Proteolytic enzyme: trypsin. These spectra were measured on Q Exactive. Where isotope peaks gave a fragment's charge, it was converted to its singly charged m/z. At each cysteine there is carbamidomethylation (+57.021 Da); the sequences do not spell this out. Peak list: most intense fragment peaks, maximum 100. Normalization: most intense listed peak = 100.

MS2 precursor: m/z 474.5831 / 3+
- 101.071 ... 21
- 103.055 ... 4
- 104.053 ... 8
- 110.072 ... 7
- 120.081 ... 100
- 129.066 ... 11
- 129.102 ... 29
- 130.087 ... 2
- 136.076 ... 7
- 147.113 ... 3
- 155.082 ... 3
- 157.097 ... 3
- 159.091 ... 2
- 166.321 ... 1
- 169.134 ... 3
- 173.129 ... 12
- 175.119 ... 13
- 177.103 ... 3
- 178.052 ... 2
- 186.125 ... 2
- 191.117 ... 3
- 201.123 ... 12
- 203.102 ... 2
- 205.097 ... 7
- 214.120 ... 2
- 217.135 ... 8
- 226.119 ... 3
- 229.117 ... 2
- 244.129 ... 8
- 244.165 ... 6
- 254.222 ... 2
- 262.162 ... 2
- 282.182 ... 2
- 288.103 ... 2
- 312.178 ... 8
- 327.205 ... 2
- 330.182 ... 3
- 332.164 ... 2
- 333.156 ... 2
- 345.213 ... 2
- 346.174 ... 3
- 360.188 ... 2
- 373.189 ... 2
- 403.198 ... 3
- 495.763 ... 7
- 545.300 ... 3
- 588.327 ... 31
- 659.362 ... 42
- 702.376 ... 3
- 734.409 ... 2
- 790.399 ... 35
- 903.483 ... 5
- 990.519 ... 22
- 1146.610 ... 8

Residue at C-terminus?
R (arginine).

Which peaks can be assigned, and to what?
175.119 [y1] | 312.178 [y2] | 588.327 [y4] | 659.362 [y5] | 330.182 [y5 2+] | 790.399 [y6] | 903.483 [y7] | 990.519 [y8] | 495.763 [y8 2+] | 545.300 [y9 2+] | 1146.610 [y10] | 129.066 [b2] | 333.156 [b4] | 101.071 [a2] | 129.102 [int. GV-CO] | 157.097 [int. GV] | 173.129 [int. SL-CO] | 177.103 [int. FG-CO] | 201.123 [int. SL] | 205.097 [int. FG] | 226.119 [int. GVS-H2O] | 244.129 [int. GVS] | 332.164 [int. SLM] | 403.198 [int. SLMA] | 104.053 [imm(M)] | 110.072 [imm(H)] | 120.081 [imm(F)] | 136.076 [imm(Y)]

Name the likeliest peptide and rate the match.
#1 GAFGVSLMALYHR: very high, 99%

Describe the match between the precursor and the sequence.
-0.8 ppm, based on a calculated m/z of 474.5835.

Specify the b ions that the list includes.
b2 and b4.

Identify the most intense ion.
Identity of m/z 120.081: imm(F) - the immonium ion of phenylalanine.

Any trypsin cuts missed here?
Missed sites: 0.